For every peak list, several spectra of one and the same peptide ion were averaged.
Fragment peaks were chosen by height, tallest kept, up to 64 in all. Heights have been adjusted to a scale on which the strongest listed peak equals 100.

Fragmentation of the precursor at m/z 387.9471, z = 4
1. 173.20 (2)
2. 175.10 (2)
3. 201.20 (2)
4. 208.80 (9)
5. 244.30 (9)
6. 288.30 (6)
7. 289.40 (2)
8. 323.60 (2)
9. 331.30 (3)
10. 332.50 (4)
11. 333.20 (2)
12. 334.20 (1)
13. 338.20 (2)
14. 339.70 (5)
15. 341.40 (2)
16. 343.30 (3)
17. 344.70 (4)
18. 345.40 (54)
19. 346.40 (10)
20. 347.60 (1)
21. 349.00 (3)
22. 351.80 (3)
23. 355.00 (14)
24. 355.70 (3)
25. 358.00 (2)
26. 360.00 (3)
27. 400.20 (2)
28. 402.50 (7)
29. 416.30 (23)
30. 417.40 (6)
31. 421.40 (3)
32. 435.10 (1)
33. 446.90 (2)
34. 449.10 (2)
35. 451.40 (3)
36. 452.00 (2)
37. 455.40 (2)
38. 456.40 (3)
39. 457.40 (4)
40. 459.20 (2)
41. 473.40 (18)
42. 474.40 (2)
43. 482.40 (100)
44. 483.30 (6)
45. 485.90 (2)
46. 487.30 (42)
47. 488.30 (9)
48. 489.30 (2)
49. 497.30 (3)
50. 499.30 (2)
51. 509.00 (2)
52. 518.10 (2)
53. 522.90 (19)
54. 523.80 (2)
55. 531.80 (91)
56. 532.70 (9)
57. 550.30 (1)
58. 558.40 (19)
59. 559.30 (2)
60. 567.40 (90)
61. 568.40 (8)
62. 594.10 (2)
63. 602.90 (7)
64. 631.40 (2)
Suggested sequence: EHNYHPNAVAAGLR
Probability correct: 0.99
Modifications: none
From protein: Catabolite repressor/activator (cra, P0ACP1)
Location: 44-57
Organism: Escherichia coli
Residues the ladder does not order: E1-A8, L13-R14
Peak annotations: 288.30 y2, 345.40 y3, 416.30 y4, 208.80 y4(2+), 487.30 y5, 244.30 y5(2+), 482.40 b8(2+), 531.80 b9(2+), 355.00 b9(3+), 567.40 b10(2+), 602.90 b11(2+), 473.40 b8-18(2+), 522.90 b9-18(2+), 558.40 b10-18(2+), 417.40 y4 13C, 488.30 y5 13C

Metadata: Sample origin: Escherichia coli. The data were collected using CID fragmentation. Expect fragment mass errors of up to 0.5 m/z.